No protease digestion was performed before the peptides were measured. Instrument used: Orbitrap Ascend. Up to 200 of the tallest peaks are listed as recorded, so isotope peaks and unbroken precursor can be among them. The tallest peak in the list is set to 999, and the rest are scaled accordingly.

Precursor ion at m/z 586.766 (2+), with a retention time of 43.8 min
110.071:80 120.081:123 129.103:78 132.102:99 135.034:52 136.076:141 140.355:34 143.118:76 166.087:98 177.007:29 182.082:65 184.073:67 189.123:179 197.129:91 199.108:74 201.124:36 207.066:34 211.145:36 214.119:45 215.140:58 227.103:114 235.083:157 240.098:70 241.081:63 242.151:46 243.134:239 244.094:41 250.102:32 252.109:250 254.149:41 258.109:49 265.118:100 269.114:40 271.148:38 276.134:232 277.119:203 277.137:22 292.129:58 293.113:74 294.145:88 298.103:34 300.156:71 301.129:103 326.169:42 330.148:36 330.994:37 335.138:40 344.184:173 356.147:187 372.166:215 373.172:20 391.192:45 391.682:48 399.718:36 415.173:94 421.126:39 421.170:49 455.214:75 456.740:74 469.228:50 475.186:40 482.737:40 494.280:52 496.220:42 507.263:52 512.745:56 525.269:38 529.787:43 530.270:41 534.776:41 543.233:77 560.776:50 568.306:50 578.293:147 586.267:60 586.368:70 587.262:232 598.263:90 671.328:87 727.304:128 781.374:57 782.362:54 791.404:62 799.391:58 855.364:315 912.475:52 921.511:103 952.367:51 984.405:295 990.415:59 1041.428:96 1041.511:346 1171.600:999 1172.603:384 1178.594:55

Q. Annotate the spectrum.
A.
m/z 132.102: y1
m/z 189.123: y2
m/z 301.129: b2
m/z 372.166: b3
m/z 598.263: b5
m/z 727.304: b6
m/z 855.364: b7
m/z 984.405: b8
m/z 1041.428: b9
m/z 300.156: y3-H2O
m/z 356.147: PEE internal
m/z 110.071: imm(H)
m/z 136.076: imm(Y)
m/z 373.172: b3 isotope

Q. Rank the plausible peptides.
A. YHAPEEQEGL (confidence 0.99)
Likely interfering peptide: NHYQKQLEI (2+, m/z 586.81): b2 252.109, b3 415.173, b4 543.233, b5 671.328, b8 1041.511